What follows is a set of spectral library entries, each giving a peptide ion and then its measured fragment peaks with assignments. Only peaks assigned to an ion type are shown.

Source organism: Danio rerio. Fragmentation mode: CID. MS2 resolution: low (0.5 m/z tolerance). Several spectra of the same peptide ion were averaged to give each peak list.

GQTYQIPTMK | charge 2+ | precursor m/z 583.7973
186.00; 5% b2
270.20; 3% b3-17
287.20; 4% b3
379.20; 2% y3
432.20; 4% b4-18
458.40; 7% y4-18
476.40; 57% y4
555.40; 4% y9(2+)
560.40; 6% b5-18
574.80; 100% prec-18(2+)
578.40; 6% b5
589.40; 4% y5
590.40; 2% y5 isotope
673.40; 15% b6-18
691.40; 23% b6
717.40; 11% y6
880.60; 23% y7
963.60; 4% y8-18
964.60; 4% y8-17
981.60; 17% y8
1020.40; 6% b9
Confidence in the match: confident